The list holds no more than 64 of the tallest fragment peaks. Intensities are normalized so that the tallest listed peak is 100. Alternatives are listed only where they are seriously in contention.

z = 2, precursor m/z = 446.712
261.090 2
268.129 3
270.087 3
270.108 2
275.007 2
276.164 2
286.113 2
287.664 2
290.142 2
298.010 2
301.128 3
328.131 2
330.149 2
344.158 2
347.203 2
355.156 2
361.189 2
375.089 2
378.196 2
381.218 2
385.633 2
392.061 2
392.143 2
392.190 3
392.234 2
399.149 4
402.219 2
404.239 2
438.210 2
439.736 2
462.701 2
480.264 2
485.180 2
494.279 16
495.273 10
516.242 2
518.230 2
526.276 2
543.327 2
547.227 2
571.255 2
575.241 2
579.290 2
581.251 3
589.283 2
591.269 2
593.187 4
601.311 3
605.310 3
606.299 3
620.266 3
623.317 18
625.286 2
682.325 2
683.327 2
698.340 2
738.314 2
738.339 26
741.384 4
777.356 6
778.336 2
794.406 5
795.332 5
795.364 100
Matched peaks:
276.164: y2
347.203: y3
494.279: y4
623.317: y5
738.339: y6
795.364: y7
270.108: b3
399.149: b4
605.310: y5-H2O
606.299: y5-NH3
777.356: y7-H2O
778.336: y7-NH3
392.143: internal DEF
Assignment: PGDEFATR (0.99)
Molecular formula: C38H57N11O14 | Theoretical neutral mass: 891.4086 Da | Bond coverage: 6 of 7 | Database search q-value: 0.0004 | Measured neutral mass: 891.409 Da

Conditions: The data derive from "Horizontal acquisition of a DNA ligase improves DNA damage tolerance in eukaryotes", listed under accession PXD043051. Organism(s): Adineta vaga. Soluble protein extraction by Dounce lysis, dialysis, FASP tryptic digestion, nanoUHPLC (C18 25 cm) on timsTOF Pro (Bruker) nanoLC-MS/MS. Conditions of this sample: material: whole animal soluble protein extract. Peptides were produced with trypsin as the protease. Data were collected on timsTOF Pro.